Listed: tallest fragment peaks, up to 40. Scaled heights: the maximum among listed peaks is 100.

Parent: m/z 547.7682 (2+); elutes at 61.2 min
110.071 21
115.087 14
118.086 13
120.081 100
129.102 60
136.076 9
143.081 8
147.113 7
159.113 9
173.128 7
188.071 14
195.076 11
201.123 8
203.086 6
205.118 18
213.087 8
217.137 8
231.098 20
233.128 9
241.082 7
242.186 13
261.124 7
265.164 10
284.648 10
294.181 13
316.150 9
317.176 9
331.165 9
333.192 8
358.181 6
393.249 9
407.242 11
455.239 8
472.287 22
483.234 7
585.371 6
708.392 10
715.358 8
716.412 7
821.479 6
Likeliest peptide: FPTHPYFSV
Chance of being right: 90%
Mods: none; Calculated monoisotopic mass: 1093.5233 Da; Precursor mass error: -1.3 ppm; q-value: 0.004; Protein match: TBC1 domain family member 4 (TBC1D4, O60343); Neutral mass: 1093.522 Da; Order not shown by the fragments: F1-H4, P5-F7
Peak identities:
| m/z | ion |
|---|---|
| 110.071 | H immonium |
| 118.086 | y1 |
| 120.081 | F immonium |
| 136.076 | Y immonium |
| 205.118 | y2 |
| 217.137 | a2 |
| 455.239 | a4 |
| 483.234 | b4 |

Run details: The sample was prepared from Homo sapiens. Recorded for this sample: material: lung tumor tissue; clinical group: non-small cell lung carcinoma; extract: MHC class I immunoprecipitation (W6/32), eluted peptides. The experiment did not involve protease digestion of the sample. Mass spectrometer: orbitrap.